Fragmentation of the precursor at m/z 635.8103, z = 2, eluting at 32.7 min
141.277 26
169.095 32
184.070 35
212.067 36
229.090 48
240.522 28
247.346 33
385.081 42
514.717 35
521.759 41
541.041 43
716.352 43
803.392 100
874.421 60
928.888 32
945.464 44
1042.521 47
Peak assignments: 716.352 y7, 803.392 y8 +S, 874.421 y9 +A, 945.464 y10 +A, 1042.521 y11 +P, 521.759 y11²⁺, 229.090 b2 +NN, 212.067 b2-NH3, 169.095 PA internal
Best candidate: NNPAASSSGNVPR (fairly high)
Modified residues: none
Calculated mass: 1269.6062 Da
Error: -0.1 ppm
Share of listed intensity explained: 62%
Backbone bonds with an ion: 5 of 12
Order taken from the database: S7-R13

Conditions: Sample conditions: organism: Nicotiana benthamiana. Proteolytic enzyme: trypsin. Measured on Orbitrap Exploris 480 (HCD).